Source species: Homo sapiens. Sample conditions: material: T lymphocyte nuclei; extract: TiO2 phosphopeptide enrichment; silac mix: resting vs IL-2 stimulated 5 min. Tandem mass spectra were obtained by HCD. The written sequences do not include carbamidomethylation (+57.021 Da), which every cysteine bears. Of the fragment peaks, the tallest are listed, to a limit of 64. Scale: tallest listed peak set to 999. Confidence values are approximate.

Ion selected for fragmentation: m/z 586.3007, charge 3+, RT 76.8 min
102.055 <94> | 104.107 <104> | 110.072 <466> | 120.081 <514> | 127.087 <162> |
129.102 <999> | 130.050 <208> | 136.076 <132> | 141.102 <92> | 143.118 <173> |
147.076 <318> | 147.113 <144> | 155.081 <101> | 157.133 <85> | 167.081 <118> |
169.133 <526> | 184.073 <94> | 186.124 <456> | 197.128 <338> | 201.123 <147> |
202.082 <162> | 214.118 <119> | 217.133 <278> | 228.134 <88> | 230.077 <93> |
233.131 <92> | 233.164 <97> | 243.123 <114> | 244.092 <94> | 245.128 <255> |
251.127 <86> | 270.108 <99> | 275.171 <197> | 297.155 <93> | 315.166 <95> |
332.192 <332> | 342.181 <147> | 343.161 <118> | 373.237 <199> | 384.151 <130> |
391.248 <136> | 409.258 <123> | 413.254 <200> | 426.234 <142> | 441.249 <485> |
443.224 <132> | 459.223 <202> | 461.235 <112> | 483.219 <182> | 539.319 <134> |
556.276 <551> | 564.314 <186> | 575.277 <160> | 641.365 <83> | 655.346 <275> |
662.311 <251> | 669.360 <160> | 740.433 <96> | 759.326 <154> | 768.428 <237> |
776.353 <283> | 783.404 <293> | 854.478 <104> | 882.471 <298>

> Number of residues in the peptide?
16 residues.

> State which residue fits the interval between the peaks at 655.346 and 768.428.
The gap amounts to 113.082; the matching residue is leucine or isoleucine (L/I) at residue mass 113.084.

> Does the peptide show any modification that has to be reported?
The answer is no.

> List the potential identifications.
VPPFVDLNVNSNEGKQ
Certainty: confident, 99%

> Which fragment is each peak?
102.055 is immonium E, 120.081 is immonium F, 130.050 is y1-NH3+, 147.076 is y1+, 169.133 is a2+, 197.128 is b2+, 275.171 is y2+, 315.166 is y3-NH3+, 332.192 is y3+, 342.181 is int PPF, 343.161 is int DLN, 413.254 is a4+, 441.249 is b4+, 443.224 is y4-H2O+, 459.223 is int PFVD, 461.235 is y4+, 556.276 is int PPFVD, 575.277 is y5+, 655.346 is b6+, 662.311 is y6+, 669.360 is int PPFVDL, 740.433 is a7+, 759.326 is y7-NH3+, 768.428 is b7+, 776.353 is y7+, 854.478 is a8+, 882.471 is b8+

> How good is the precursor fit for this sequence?
Using the theoretical m/z of 586.3003, one obtains an error of +0.6 ppm.

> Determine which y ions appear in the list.
y1, y2, y3, y4, y5, y6 and y7.